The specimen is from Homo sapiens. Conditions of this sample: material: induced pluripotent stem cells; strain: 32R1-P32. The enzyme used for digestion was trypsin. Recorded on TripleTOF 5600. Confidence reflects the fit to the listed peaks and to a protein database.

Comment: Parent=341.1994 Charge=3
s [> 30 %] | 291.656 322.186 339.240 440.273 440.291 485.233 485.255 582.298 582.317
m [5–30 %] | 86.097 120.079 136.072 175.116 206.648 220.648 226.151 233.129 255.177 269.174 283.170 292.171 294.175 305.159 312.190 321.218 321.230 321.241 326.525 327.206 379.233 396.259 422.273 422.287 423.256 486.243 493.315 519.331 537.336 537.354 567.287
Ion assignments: {"175.116": "y1 +R", "322.186": "y2 +F", "485.255": "y3 +Y", "582.298": "y4 +P", "291.656": "y4(2+)", "226.151": "b2 +KP", "339.240": "b3 +L", "440.291": "b4 +T", "220.648": "b4(2+)", "537.336": "b5 +P", "269.174": "b5(2+)", "305.159": "y2-NH3", "321.230": "b3-H2O", "422.273": "b4-H2O", "423.256": "b4-NH3", "519.331": "b5-H2O", "312.190": "int PLT", "86.097": "immonium L/I", "120.079": "immonium F"}
Suggested sequence: KPLTPYFR, 99%
Error: +0.7 ppm
Bonds covered: 6 of 7
From protein: Nucleolar transcription factor 1 (UBTF, P17480)
Residues: 114-121
Organism: Homo sapiens
Order not fixed by the main ion series: K1-P2